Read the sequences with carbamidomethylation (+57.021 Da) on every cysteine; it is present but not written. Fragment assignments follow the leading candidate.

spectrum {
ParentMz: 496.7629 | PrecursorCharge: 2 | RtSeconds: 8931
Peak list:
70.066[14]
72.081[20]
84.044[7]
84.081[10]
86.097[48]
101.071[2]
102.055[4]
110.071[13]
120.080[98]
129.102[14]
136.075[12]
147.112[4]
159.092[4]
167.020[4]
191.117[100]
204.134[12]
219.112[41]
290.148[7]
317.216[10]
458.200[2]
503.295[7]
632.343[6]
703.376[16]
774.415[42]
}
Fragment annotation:
147.112: y1
204.134: y2
317.216: y3
503.295: y4
632.343: y5
703.376: y6
774.415: y7
219.112: b2
290.148: b3
129.102: y1-H2O
191.117: a2
458.200: internal-AAQ(deam)W
84.081: imm(K-NH3)
86.097: imm(L/I)
120.080: imm(F)
159.092: imm(W)
Peptide call: AFAAQ(deam)WLGK
Reliability: 0.99
Chemical formula: C48H69N11O12
Monoisotopic mass: 991.5127 Da
Mass error: -1.5 ppm
Share of listed intensity explained: 85%
Bond coverage: 7 of 8
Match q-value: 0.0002
Source protein: Succinate--CoA ligase [ADP-forming] subunit beta (sucC, Q88FB2)
Protein's organism: Pseudomonas putida
Precursor neutral mass: 991.511 Da
Residues whose order the peaks leave open: A1-F2

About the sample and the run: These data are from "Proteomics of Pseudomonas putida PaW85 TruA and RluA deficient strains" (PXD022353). The analysed material came from Pseudomonas putida KT2440. Proteins were subjected to digestion with trypsin. The data come from LTQ Orbitrap XL.